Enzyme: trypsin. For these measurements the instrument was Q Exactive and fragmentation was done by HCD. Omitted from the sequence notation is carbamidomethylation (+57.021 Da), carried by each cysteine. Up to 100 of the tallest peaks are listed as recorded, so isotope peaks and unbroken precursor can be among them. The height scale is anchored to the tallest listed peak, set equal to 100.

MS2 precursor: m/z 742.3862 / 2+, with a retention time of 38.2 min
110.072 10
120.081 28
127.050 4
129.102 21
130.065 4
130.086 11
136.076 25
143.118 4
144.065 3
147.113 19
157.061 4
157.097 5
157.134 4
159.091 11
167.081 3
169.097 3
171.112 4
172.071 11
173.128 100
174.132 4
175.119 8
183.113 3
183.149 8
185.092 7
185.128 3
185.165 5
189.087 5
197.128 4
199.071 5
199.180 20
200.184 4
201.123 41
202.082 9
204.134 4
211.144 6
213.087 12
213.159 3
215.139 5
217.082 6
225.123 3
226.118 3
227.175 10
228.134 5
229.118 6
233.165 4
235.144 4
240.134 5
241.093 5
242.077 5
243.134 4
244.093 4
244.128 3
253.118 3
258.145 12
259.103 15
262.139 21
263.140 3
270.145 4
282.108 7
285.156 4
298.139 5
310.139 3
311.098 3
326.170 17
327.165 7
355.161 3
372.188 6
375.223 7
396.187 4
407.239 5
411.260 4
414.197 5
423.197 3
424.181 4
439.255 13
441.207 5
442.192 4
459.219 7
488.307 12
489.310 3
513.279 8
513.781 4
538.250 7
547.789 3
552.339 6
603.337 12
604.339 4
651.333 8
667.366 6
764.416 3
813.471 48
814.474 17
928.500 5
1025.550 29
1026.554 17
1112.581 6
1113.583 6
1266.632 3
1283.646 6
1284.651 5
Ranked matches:
1. SLGNSPDPLDLIDK: about even
2. SLGNSPDPIDLIDK: about even
I/L variants: identical fragment masses.
Neutral mass: 1482.758 Da
Fragment matches (best match):
y1	147.113
y2	262.139
y3	375.223
y4	488.307
y5	603.337
y7	813.471
y7++	407.239
y8	928.500
y9	1025.550
y9++	513.279
y10	1112.581
y12	1283.646
b2	201.123
b3	258.145
b4	372.188
b5	459.219
y1-H2O	129.102
y1-NH3	130.086
y2-H2O	244.128
y10-H2O++	547.789
b2-H2O	183.113
b3-H2O	240.134
b4-NH3	355.161
b5-H2O	441.207
b5-NH3	442.192
a2	173.128
internal LG-CO	143.118
internal SP-CO	157.097
internal SP-H2O	167.081
internal LG	171.112
internal GN	172.071
internal PL-CO	183.149
internal SP	185.092
internal LI-CO	199.180
internal NS	202.082
internal PL	211.144
internal PD	213.087
internal LI	227.175
internal LD	229.118
internal GNS-H2O	241.093
internal GNS	259.103
internal LGN	285.156
internal PDP	310.139
internal DPL	326.170
internal PLDL	439.255
internal PDPLD	538.250
internal PLDLI	552.339
internal PDPLDL	651.333
internal PLDLID	667.366
a2 isotope	174.132
internal LI-CO isotope	200.184
y2 isotope	263.140
y4 isotope	489.310
y9++ isotope	513.781
y5 isotope	604.339
y7 isotope	814.474
y9 isotope	1026.554
y10 isotope	1113.583
y12 isotope	1284.651